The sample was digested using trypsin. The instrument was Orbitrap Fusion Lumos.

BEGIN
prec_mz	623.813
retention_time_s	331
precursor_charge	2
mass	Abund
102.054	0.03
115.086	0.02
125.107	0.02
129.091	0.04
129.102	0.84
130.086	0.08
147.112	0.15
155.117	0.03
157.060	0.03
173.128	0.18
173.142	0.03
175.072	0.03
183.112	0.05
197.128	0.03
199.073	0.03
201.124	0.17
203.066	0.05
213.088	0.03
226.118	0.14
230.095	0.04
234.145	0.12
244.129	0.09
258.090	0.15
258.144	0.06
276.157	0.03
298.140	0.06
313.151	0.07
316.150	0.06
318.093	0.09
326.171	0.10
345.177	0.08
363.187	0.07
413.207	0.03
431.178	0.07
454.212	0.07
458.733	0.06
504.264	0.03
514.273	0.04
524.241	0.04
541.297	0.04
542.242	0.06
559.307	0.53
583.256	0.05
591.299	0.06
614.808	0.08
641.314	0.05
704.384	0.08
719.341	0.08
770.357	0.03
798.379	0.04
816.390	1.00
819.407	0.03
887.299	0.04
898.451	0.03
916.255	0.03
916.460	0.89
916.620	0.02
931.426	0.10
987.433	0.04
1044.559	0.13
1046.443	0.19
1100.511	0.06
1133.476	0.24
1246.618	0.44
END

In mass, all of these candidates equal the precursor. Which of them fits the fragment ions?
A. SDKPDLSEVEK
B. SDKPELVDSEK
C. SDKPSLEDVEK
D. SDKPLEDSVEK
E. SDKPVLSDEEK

A
b and y ions that find a matching peak: 11 for A, 9 for B, 8 for C, 9 for D and 8 for E.

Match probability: 0.99
Assigned peaks: 147.112 is y1 | 276.157 is y2 | 504.264 is y4 | 591.299 is y5 | 704.384 is y6 | 819.407 is y7 | 916.460 is y8 | 458.733 is y8 2+ | 1044.559 is y9 | 203.066 is b2 | 1100.511 is b10 | 129.102 is y1-H2O | 130.086 is y1-NH3 | 258.144 is y2-H2O | 898.451 is y8-H2O | 514.273 is y9-NH3 2+ | 313.151 is b3-H2O | 542.242 is b10-NH3 2+ | 175.072 is a2 | 614.808 is p-H2O 2+ | 1246.618 is p | 298.140 is int DLS-H2O | 316.150 is int DLS | 326.171 is int PDL | 641.314 is int PDLSEV | 102.054 is imm(E)